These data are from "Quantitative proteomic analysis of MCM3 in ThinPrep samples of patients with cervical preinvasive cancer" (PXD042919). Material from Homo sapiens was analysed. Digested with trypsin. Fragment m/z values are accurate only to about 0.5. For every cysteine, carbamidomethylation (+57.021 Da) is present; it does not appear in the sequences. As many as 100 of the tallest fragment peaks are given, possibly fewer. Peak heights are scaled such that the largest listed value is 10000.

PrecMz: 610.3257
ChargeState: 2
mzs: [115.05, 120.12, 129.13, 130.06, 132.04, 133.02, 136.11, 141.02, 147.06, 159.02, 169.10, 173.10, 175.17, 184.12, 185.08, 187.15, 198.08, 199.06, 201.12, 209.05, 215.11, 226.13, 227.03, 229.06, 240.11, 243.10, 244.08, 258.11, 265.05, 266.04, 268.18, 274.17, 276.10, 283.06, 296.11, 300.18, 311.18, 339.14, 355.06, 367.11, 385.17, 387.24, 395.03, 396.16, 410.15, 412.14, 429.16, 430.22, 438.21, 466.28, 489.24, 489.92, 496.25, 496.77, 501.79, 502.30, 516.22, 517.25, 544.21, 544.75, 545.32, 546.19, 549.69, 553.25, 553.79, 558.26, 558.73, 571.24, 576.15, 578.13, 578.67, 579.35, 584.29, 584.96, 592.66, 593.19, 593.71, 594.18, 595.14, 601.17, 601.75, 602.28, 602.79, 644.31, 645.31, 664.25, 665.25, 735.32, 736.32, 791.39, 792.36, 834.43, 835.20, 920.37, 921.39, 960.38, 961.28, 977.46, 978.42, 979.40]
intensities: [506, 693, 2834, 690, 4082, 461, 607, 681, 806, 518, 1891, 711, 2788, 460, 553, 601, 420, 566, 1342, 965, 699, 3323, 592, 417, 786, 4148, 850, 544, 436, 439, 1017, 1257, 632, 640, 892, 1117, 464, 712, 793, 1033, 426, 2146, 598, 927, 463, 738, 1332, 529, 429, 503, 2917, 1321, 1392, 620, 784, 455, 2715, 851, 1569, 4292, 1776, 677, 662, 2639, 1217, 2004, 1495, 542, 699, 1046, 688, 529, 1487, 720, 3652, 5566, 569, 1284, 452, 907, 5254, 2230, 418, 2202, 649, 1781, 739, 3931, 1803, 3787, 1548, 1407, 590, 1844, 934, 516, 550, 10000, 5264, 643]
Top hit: NQGEFKELVR - firm, 99%
Modifications: none
Calculated mass: 1218.6357 Da
Cleavages seen: 9 of 9
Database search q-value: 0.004
From protein: Protein S100-A9 (S100A9, P06702)
Location: 33-42
Taxon: Homo sapiens
Measured neutral mass: 1218.637 Da
Peaks accounted for: {"175.17": "y1", "274.17": "y2", "387.24": "y3", "516.22": "y4", "644.31": "y5", "791.39": "y6", "396.16": "y6(2+)", "920.37": "y7", "977.46": "y8", "489.24": "y8(2+)", "553.25": "y9(2+)", "243.10": "b2", "300.18": "b3", "429.16": "b4", "576.15": "b5", "283.06": "b3-NH3", "412.14": "b4-NH3", "215.11": "a2", "601.17": "precursor-H2O(2+)", "120.12": "immonium F", "430.22": "b4+i", "517.25": "y4+i", "645.31": "y5+i", "792.36": "y6+i", "921.39": "y7+i", "978.42": "y8+i"}